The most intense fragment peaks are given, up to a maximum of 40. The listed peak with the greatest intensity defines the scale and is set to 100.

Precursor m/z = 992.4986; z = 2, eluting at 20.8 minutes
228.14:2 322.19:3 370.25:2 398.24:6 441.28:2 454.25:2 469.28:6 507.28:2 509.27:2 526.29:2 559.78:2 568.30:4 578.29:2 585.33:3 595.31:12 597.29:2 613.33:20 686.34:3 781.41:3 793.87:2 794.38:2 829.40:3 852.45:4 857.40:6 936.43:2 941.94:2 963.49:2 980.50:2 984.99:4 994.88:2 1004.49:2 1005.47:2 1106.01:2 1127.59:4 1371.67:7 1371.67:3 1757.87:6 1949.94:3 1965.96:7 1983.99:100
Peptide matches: unidentified
Precursor neutral mass: 1982.983 Da

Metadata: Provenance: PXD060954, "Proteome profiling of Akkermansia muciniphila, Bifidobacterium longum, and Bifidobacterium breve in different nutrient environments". The sample was prepared from Akkermansia muciniphila ATCC BAA-835. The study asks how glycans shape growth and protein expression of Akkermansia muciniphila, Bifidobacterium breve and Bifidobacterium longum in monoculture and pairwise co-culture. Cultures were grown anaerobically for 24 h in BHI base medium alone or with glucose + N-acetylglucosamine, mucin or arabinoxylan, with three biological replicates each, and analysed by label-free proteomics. Recorded for this sample: strain: ATCC BAA-835; treatment: monoculture; medium: BHI base medium; material: cell pellet; time: 24 h. Enzymatic digestion was performed using trypsin. Analysis was carried out on timsTOF Pro.